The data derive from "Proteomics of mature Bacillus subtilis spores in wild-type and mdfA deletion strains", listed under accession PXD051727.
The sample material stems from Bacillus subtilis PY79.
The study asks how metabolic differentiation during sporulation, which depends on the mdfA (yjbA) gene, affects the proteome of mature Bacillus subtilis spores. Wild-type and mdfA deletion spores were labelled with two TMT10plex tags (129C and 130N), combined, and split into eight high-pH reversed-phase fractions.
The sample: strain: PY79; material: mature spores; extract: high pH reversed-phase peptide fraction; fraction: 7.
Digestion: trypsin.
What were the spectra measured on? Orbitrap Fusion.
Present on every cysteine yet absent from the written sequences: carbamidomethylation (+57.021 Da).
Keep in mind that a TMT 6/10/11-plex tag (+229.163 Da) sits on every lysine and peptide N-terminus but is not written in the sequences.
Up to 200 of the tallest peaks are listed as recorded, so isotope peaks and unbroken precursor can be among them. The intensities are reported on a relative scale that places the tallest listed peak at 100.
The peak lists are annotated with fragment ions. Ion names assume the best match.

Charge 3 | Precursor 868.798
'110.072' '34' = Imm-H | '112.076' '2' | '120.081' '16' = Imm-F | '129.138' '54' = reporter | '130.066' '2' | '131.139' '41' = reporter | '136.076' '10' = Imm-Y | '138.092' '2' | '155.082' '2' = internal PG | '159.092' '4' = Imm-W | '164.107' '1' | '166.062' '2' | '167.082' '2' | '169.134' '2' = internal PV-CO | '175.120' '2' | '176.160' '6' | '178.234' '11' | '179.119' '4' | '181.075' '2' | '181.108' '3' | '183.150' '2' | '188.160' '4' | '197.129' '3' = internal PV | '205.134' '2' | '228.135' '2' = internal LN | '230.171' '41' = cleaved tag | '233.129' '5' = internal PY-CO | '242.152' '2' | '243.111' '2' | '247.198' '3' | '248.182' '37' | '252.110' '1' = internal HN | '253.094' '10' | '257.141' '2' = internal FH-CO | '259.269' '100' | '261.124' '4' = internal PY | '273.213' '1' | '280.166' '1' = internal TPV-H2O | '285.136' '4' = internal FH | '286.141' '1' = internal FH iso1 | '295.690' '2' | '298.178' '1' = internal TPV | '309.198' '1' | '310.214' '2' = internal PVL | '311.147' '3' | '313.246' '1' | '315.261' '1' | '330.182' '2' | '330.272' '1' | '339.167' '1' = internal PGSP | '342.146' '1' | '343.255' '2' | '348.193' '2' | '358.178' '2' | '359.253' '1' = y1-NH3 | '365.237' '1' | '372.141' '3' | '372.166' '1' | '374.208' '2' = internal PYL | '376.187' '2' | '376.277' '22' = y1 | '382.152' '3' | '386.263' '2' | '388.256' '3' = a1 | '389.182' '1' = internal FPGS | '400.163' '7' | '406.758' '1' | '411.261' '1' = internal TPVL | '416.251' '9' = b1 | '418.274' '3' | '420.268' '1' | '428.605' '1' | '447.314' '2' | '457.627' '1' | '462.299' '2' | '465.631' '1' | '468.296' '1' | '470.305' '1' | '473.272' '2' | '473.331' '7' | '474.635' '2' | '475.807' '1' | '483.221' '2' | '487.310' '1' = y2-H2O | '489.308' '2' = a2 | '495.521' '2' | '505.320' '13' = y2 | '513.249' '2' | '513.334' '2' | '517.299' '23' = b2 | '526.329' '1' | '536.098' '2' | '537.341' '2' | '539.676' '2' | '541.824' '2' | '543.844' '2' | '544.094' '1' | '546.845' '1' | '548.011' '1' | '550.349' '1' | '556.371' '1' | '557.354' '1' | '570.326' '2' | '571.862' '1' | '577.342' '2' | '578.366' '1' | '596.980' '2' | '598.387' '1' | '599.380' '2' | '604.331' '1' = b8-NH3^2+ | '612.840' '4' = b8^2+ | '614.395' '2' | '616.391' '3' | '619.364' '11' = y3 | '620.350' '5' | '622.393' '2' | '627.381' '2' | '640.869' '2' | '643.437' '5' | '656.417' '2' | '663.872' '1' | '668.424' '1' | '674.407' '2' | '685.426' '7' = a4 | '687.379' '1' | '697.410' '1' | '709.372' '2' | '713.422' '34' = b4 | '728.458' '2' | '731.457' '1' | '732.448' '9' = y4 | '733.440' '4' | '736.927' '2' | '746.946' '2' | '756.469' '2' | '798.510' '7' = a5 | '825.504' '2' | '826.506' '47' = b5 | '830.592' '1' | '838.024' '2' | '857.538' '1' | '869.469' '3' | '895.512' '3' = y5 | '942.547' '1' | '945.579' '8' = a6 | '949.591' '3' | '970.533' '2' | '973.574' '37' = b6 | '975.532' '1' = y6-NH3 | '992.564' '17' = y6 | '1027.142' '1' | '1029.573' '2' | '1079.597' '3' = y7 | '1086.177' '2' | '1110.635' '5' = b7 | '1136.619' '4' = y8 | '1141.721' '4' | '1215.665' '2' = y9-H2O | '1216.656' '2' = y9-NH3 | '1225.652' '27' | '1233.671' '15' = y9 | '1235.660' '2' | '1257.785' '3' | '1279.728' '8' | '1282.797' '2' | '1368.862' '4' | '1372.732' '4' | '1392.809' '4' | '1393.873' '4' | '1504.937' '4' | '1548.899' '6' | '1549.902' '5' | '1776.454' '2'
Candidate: WTPVLFHNFPGSPYLNEK [strong, 90%]
Mods: only the fixed ones
Theoretical neutral mass: 2603.3942 Da
Bonds covered: 16 of 17
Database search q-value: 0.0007
Protein: Putative sporulation hydrolase CotR (cotR, O06996)
Location: 129-146
Species: Bacillus subtilis
Neutral mass: 2603.372 Da